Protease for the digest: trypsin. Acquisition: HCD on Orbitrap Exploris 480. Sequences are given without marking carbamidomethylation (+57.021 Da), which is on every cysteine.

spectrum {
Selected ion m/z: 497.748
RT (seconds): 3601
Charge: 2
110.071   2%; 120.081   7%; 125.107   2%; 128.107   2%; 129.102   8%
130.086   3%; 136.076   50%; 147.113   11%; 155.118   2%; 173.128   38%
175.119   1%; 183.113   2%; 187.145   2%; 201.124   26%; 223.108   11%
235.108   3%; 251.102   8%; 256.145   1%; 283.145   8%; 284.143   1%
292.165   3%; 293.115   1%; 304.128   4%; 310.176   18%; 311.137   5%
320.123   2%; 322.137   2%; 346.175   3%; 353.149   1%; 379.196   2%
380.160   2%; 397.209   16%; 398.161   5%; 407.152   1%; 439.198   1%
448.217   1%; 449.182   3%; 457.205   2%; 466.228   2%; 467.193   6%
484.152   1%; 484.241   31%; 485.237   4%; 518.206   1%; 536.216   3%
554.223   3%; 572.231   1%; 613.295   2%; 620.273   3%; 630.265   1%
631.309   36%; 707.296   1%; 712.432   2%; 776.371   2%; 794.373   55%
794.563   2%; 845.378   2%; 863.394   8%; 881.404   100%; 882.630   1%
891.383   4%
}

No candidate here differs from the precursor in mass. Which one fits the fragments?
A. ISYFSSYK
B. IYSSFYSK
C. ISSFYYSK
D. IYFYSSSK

Candidate A, ISYFSSYK.

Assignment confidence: very high, 99%
Ion assignments: immonium F 120.081 | y1-18 129.102 | y1-17 130.086 | immonium Y 136.076 | y1 147.113 | a2 173.128 | b2-18 183.113 | b2 201.124 | int SY-28 223.108 | int FS 235.108 | int SY 251.102 | int YF-28 283.145 | y2-18 292.165 | int FSS-18 304.128 | y2 310.176 | int YF 311.137 | int FSS 322.137 | b3-18 346.175 | y3-18 379.196 | y3 397.209 | y4-18 466.228 | y4 484.241 | y5-18 613.295 | y5 631.309 | y6 794.373 | y7-18 863.394 | y7 881.404